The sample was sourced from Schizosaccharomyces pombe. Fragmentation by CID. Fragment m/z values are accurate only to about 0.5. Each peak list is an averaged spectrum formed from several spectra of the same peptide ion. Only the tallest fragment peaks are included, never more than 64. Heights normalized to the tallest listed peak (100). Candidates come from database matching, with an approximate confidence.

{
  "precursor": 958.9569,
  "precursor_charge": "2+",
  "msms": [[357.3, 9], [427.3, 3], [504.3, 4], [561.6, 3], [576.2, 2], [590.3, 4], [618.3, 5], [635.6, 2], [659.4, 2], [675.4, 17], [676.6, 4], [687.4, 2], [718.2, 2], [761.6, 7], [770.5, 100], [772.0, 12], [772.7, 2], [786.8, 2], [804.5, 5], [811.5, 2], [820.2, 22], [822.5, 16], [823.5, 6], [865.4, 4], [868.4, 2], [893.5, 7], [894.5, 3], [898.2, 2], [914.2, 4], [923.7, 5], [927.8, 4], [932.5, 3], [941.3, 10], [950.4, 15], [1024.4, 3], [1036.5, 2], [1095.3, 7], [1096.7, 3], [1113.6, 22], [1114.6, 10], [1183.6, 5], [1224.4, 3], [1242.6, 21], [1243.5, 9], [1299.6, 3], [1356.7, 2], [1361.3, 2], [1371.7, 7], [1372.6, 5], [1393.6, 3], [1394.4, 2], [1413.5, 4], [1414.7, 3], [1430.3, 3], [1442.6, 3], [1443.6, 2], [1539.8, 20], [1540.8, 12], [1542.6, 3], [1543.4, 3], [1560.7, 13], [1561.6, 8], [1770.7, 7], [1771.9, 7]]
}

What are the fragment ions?
357.3 is y3 +PIK, 504.3 is y4 +F, 618.3 is y6 +GG, 822.5 is y8 +FG, 893.5 is y9 +A, 1113.6 is y11 +YG, 1371.7 is y13 +EE, 1539.8 is y15 +PA, 770.5 is y15++, 820.2 is y16++ +V, 1024.4 is b9, 1299.6 is b12 +AFG, 1356.7 is b13 +G, 1413.5 is b14 +G, 1560.7 is b15 +F, 1770.7 is b17 +PI, 932.5 is y10-H2O, 1542.6 is b15-H2O, 675.4 is y7 or b6, 1242.6 is y12 or b11, 823.5 is y8 isotope, 894.5 is y9 isotope, 1114.6 is y11 isotope, 1372.6 is y13 isotope, 1414.7 is b14 isotope, 1540.8 is y15 isotope, 1543.4 is b15-H2O isotope, 1561.6 is b15 isotope

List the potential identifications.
{"YDVPAEEYGAFGGGFPIK": "99%"}

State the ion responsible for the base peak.
The signal at m/z 770.5 is annotated y15++: the last 15 residues (PAEEYGAFGGGFPIK), charge 2+.

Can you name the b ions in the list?
b9, b12, b13, b14, b15 and b17.

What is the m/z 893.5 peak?
The peak at m/z 893.5 is assigned to y9, which represents the last 9 residues (AFGGGFPIK), charge 1+.